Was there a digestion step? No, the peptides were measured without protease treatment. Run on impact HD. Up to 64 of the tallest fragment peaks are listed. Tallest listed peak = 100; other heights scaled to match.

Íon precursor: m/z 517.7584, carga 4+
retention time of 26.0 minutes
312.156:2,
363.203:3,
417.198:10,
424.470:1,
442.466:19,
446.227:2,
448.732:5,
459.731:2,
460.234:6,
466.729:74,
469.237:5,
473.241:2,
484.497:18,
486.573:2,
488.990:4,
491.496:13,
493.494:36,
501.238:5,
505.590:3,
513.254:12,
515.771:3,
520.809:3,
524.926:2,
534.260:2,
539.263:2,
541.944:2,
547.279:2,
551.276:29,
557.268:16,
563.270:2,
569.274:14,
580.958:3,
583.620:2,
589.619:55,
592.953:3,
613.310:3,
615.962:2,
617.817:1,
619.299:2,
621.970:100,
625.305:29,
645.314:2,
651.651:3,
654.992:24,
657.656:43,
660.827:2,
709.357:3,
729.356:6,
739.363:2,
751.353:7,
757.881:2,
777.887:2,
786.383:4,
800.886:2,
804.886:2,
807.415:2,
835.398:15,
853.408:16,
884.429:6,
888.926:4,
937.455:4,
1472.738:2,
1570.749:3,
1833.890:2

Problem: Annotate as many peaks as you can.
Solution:
- y4, 417.198
- y7, 807.415
- y11(2+), 617.817
- y13(2+), 739.363
- y14(2+), 804.886
- y15(2+), 853.408
- y15(3+), 569.274
- y16(2+), 888.926
- y16(3+), 592.953
- y17(2+), 937.455
- y17(3+), 625.305
- y18(3+), 657.656
- y18(4+), 493.494
- b4, 363.203
- b10(2+), 539.263
- b14(2+), 757.881
- b14(3+), 505.590
- b15(3+), 551.276
- b17(3+), 621.970
- b18(3+), 654.992
- prec-H2O(4+), 513.254
- int PDV, 312.156

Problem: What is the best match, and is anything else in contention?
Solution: PPPAPMQDRSPSPRHPDVS
How sure: 99%